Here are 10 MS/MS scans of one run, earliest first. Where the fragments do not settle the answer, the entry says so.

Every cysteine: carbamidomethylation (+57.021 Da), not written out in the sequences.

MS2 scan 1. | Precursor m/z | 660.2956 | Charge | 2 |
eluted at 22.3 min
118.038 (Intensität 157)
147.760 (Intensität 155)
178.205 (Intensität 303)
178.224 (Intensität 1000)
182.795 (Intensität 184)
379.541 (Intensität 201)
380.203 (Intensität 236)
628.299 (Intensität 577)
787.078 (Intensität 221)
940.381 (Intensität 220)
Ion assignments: 940.381 [y7] | 380.203 [b2 +K(gg)H] | 628.299 [parent-CH4SO++]
Leading candidate: K(gg)HSEEM(ox)ICR
ID confidence: 60%

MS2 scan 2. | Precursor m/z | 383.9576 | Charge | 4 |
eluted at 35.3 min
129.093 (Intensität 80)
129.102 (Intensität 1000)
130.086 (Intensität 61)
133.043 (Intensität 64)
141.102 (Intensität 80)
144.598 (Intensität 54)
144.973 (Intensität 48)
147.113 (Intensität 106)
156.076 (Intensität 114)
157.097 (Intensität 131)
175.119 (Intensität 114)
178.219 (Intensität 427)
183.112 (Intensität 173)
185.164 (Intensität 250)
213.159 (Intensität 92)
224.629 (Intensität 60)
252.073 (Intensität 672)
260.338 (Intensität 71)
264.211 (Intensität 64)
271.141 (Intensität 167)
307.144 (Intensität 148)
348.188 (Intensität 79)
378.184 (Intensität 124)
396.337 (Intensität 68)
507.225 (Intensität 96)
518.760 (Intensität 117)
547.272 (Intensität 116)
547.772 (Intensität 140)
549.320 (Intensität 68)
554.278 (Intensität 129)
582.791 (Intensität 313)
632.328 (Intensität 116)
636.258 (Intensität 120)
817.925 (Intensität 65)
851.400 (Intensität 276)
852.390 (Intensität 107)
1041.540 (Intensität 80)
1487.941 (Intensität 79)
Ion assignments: 147.113 [y1 +K] | 307.144 [y2 +C] | 378.184 [y3 +A] | 507.225 [y4 +E] | 636.258 [y5 +E] | 851.400 [y7 +SK] | 547.272 [y8++ +K(gg)] | 582.791 [y9++ +A] | 632.328 [y10++ +V] | 157.097 [b2 +GV] | 130.086 [y1-NH3] | 129.102 [a2] | 185.164 [internal-VI-CO] | 213.159 [internal-VI] | 133.043 [immonium C(cam)] | 547.772 [y8++ iso1]
Leading candidate: GVIVAK(gg)SKEEACK
ID confidence: 95%
Other candidates: GVIVAKSK(gg)EEACK (prob. 5%)
These differ only in where the modification sits.
Modifications: a diglycine remnant of ubiquitin on K6
Order not shown by the fragments: G1-V2, S7-K8

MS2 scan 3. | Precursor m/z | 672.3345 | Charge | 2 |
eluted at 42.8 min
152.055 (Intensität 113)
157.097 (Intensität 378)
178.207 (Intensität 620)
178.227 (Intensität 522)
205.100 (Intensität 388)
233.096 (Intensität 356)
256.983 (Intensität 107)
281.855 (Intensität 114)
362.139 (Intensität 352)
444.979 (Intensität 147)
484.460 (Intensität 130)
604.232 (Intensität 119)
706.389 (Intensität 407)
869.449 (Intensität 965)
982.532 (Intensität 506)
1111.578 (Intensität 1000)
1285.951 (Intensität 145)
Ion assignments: 706.389 [y5] | 869.449 [y6 +Y] | 982.532 [y7 +I] | 1111.578 [y8 +E] | 233.096 [b2 +TM] | 362.139 [b3 +E] | 205.100 [a2]
Leading candidate: TMEIYSK(gg)TTR
ID confidence: 90%
Modifications: a diglycine remnant of ubiquitin on K7
Order not shown by the fragments: T1-M2, S6-R10

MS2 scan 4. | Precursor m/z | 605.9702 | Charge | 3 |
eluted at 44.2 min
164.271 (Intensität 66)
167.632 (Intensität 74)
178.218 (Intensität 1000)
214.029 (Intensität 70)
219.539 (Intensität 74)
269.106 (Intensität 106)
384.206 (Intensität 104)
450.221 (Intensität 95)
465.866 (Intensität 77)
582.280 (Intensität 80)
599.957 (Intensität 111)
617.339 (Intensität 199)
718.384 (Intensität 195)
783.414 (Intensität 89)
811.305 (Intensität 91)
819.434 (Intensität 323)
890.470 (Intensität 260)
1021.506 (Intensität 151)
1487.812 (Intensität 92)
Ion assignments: 617.339 [y6] | 718.384 [y7 +T] | 819.434 [y8 +T] | 890.470 [y9 +A] | 1021.506 [y10 +M] | 269.106 [b2 +HM]
Leading candidate: HMGGAK(gg)VMATTGGTNLR
ID confidence: 90%
Modifications: a diglycine remnant of ubiquitin on K6
Order not shown by the fragments: H1-M2, G3-V7, G12-R17

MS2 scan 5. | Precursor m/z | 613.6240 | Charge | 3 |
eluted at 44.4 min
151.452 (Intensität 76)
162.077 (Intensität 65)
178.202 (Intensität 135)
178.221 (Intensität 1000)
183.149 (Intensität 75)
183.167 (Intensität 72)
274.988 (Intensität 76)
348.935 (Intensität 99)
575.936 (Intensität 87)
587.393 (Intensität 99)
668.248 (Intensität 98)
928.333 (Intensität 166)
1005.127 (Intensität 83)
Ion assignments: 668.248 [y5] | 928.333 [y7 +ME]
Leading candidate: K(gg)AVEQLKMEACM(ox)DR
ID confidence: 35%
Other candidates: KAVEQLK(gg)MEACM(ox)DR (prob. 20%)
These differ only in where the modification sits.

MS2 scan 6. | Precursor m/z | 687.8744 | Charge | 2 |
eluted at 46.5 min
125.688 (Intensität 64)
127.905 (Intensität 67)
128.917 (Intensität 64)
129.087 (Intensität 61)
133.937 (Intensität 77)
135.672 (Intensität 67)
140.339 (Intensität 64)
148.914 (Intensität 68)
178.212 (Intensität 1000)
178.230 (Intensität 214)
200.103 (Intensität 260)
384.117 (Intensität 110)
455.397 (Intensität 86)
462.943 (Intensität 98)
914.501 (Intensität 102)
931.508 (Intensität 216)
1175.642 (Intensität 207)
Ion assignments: 931.508 [y7] | 1175.642 [y9 +MI] | 200.103 [b2 +AQ] | 914.501 [y7-NH3]
Leading candidate: AQMIQIK(gg)EATK
ID confidence: 50%
Other candidates: AQMIQIKEATK(gg) (prob. 10%)
These differ only in where the modification sits.

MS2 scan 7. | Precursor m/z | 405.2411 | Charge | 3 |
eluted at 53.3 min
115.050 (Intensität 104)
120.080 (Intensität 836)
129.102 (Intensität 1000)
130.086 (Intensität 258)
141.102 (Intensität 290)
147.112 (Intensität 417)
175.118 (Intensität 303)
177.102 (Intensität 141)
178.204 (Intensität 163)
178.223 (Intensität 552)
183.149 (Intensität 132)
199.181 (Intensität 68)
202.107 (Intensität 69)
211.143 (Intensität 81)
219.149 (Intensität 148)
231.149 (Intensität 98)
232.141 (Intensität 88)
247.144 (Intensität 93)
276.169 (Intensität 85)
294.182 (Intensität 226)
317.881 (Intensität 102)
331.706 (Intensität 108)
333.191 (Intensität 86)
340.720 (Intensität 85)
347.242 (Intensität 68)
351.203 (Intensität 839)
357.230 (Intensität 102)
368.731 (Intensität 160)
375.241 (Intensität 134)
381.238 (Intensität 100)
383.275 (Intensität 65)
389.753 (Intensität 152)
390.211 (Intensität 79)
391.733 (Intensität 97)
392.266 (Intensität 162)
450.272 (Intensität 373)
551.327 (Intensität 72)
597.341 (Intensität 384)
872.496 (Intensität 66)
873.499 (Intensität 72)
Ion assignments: 147.112 [y1 +K] | 294.182 [y2 +F] | 351.203 [y3 +G] | 450.272 [y4 +V] | 597.341 [y5 +F] | 375.241 [b3 +KVF] | 129.102 [y1-H2O] | 130.086 [y1-NH3] | 276.169 [y2-H2O] | 333.191 [y3-H2O] | 211.143 [b2-NH3] | 357.230 [b3-H2O] | 347.242 [a3] | 219.149 [internal-VF-CO] | 247.144 [internal-VF] | 390.211 [internal-FK(gg)] | 120.080 [immonium F]
Leading candidate: KVFK(gg)FVGFK
ID confidence: 98%
Modifications: a diglycine remnant of ubiquitin on K4
Order not shown by the fragments: K1-F3

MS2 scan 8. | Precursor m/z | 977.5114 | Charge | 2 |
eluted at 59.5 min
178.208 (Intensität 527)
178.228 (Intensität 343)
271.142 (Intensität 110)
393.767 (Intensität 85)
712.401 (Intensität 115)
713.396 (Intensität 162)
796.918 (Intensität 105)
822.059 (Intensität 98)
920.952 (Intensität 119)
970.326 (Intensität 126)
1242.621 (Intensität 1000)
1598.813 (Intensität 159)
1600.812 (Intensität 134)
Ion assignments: 1242.621 [y10] | 1598.813 [y13 +NEI] | 920.952 [y14++ +K(gg)] | 712.401 [b5]
Leading candidate: LK(gg)NEIPNSHILDQYR
ID confidence: 60%

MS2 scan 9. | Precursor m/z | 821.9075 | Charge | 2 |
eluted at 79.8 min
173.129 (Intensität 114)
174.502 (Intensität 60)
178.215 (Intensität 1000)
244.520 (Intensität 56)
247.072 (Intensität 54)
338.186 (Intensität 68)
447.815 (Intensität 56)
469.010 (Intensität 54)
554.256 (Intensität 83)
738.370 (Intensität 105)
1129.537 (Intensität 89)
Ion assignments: 338.186 [y2 +YR] | 554.256 [y4 +TD] | 738.370 [y6 +AL] | 173.129 [a2]
Leading candidate: SLADFEK(gg)ALTDYR
ID confidence: 90%
Modifications: a diglycine remnant of ubiquitin on K7
Order not shown by the fragments: S1-K7, A8-L9, T10-D11, Y12-R13

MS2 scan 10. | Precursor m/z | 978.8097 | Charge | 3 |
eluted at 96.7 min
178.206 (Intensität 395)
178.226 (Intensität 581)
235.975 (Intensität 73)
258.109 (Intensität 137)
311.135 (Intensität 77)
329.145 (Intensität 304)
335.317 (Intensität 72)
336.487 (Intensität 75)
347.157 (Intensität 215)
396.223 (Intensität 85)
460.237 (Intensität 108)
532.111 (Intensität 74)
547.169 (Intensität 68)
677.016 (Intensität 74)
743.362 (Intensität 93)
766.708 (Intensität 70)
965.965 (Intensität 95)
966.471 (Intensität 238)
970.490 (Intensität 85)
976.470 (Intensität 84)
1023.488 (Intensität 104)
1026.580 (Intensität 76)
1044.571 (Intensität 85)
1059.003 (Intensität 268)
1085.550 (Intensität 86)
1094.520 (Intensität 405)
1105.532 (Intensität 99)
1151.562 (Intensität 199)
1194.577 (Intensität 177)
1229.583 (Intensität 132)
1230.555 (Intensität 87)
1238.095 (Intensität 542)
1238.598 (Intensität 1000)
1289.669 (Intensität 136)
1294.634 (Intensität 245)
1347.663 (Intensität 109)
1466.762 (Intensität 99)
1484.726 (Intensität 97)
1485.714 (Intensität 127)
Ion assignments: 1105.532 [y8] | 1347.663 [y10 +EL] | 1484.726 [y11 +H] | 965.965 [y15++] | 1023.488 [y16++ +D] | 1059.003 [y17++ +A] | 1094.520 [y18++ +A] | 1194.577 [y20++ +SI] | 1238.095 [y21++ +S] | 1294.634 [y22++ +I] | 347.157 [b4] | 460.237 [b5 +I] | 1229.583 [y21-NH3++] | 258.109 [b3-H2O] | 329.145 [b4-H2O] | 1238.598 [y21++ iso1]
Leading candidate: SSTAISSIAADGEFLHELEEK(gg)MEVAR
ID confidence: 90%
Modifications: a diglycine remnant of ubiquitin on K21
Order not shown by the fragments: S1-A4, S7-I8, G12-L15, E17-L18, E19-R26

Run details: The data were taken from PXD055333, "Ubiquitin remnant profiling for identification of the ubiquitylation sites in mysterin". The analysed material came from Homo sapiens. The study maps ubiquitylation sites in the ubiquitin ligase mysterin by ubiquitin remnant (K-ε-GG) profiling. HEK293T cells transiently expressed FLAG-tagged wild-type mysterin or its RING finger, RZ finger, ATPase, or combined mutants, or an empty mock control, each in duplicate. Experimental condition: strain: HEK293T; material: cells; genotype: mysterin wild type overexpression; extract: K-ε-GG ubiquitin remnant peptide enrichment. enzyme=trypsin. Instrument = Orbitrap Fusion Lumos; fragmentation = HCD.